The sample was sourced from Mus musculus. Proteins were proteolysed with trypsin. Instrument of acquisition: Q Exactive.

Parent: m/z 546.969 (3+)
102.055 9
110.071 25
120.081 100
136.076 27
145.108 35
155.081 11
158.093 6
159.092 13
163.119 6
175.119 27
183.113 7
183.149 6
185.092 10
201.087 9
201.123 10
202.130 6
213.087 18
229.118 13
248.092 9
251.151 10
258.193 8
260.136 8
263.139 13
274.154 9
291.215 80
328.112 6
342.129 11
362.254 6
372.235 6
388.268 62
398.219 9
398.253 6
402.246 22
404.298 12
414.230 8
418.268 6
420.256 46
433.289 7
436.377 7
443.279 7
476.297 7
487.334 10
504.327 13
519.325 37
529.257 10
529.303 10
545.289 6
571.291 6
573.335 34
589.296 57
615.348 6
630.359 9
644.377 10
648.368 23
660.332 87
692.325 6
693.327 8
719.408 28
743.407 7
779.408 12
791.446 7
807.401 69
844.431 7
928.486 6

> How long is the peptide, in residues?
It contains 12 residues.

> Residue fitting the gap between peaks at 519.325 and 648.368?
The gap is 129.043, which matches glutamate (E), residue mass 129.043.

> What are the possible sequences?
- (itraq4)-DLTDAFLAEVEK(itraq4): probable

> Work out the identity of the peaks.
102.055 [E immonium]; 120.081 [F immonium]; 145.108 [tag ion]; 201.087 [internal AE]; 201.123 [internal EV-CO]; 229.118 [internal EV]; 260.136 [b(1)]; 291.215 [y(1)]; 402.246 [y(2)-H2O]; 420.256 [y(2)]; 519.325 [y(3)]; 589.296 [b(4)]; 630.359 [y(4)-H2O]; 648.368 [y(4)]; 660.332 [b(5)]; 719.408 [y(5)]; 779.408 [a(6)]; 807.401 [b(6)]

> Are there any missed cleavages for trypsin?
None were missed.

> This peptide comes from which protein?
Cytochrome P450 2D26 (Cyp2d26, Q8CIM7), residues 273 to 284 (not unique: other genes encoding it, 1).

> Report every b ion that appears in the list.
b1, b4, b5 and b6.